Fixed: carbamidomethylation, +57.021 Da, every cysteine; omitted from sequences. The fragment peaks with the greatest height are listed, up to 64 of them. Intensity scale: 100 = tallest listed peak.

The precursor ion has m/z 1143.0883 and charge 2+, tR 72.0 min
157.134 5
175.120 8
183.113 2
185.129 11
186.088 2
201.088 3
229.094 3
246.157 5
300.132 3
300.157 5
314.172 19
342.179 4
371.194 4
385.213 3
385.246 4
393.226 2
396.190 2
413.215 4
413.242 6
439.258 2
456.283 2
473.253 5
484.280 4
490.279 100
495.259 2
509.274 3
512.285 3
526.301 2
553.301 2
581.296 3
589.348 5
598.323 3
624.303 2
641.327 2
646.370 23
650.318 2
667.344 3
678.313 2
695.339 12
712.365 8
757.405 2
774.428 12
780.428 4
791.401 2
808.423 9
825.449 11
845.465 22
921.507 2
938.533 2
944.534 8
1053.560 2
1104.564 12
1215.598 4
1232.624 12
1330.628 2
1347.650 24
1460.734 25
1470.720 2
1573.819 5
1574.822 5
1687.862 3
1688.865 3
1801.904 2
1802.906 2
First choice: LAEVANNIIDQCVAQGVPFAR (prob. 0.99)
Monoisotopic mass: 2284.1634 Da; Mass error: -0.6 ppm; Intensity explained: 91%; Measured neutral mass: 2284.162 Da; Residues whose order the peaks leave open: L1-A2
What each peak is:
157.134 5 a2
175.120 8 y1
183.113 2 ?
185.129 11 b2
186.088 2 int(AN)
201.088 3 int(AE)
229.094 3 int(NN)
246.157 5 y2
300.132 3 int(ANN)
300.157 5 int(AEV)
314.172 19 b3
342.179 4 int(NNI)
371.194 4 int(AEVA)
385.213 3 ?
385.246 4 a4
393.226 2 y3
396.190 2 ?
413.215 4 int(ANNI)
413.242 6 b4
439.258 2 ?
456.283 2 a5
473.253 5 y4-NH3
484.280 4 b5
490.279 100 y4
495.259 2 ?
509.274 3 ?
512.285 3 ?
526.301 2 ?
553.301 2 ?
581.296 3 b6-NH3
589.348 5 y5
598.323 3 b6
624.303 2 ?
641.327 2 ?
646.370 23 y6
650.318 2 ?
667.344 3 ?
678.313 2 ?
695.339 12 b7-NH3
712.365 8 b7
757.405 2 y7-NH3
774.428 12 y7
780.428 4 ?
791.401 2 ?
808.423 9 b8-NH3
825.449 11 b8
845.465 22 y8
921.507 2 b9-NH3
938.533 2 b9
944.534 8 y9
1053.560 2 b10
1104.564 12 y10
1215.598 4 y11-NH3
1232.624 12 y11
1330.628 2 y12-NH3
1347.650 24 y12
1460.734 25 y13
1470.720 2 ?
1573.819 5 y14
1574.822 5 y14 13C
1687.862 3 y15
1688.865 3 y15 13C
1801.904 2 y16
1802.906 2 y16 13C

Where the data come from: Sample details: organism: mouse cecal microbiota; treatment: 100% U-13C glucose labelling; medium: deoxygenated M9 medium with 0.3 g/L sodium thioglycolate; setting: anaerobic incubation. Protease for the digest: trypsin. Instrument: Orbitrap Fusion Lumos (fragmentation by HCD).